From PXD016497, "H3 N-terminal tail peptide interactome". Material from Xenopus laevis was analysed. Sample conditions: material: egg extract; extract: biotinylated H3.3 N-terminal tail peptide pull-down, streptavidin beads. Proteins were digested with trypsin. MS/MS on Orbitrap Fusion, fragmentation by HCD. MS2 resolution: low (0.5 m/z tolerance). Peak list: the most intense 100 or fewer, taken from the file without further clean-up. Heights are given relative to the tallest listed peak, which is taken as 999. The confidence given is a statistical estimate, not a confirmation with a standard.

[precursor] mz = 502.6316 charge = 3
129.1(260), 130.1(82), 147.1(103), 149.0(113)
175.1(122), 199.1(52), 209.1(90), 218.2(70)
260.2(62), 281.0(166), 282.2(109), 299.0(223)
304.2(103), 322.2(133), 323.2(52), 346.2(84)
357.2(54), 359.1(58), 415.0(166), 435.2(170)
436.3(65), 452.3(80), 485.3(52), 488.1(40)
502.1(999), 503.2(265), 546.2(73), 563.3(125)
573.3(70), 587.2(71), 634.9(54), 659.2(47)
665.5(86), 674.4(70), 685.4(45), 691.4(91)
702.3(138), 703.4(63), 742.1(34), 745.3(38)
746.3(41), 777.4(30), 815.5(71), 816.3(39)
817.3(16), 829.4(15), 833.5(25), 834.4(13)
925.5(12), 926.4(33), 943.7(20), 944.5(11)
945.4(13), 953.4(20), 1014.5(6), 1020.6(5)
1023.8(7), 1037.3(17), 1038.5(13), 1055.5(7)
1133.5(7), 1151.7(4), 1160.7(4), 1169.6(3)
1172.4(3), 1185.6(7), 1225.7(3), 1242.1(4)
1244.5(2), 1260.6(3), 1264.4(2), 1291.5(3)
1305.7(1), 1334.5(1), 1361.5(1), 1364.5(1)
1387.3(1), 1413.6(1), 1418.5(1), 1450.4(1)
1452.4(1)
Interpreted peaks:
y1+ +K	147.1
y2+ +A	218.2
y3+ +K	346.2
y5+ +NI	573.3
y6+ +E	702.3
y7+ +L	815.5
y8+ +Q	943.7
b2+ +HA	209.1
b3+ +I	322.2
b4+ +L	435.2
b5+ +Q	563.3
b6+ +Q	691.4
y1-H2O+	129.1
y8-H2O+	925.5
b3-H2O+	304.2
b5-NH3+	546.2
b4+ iso1	436.3
y6+ iso1	703.4
y7+ iso1	816.3
y8+ iso1	944.5
Peptide call: HAILQQLENIKAK (99%)
PTMs: none; Calculated monoisotopic mass: 1504.8726 Da; Share of listed intensity explained: 34%; Backbone bonds with an ion: 10 of 12; Residues whose order the peaks leave open: H1-A2, N9-I10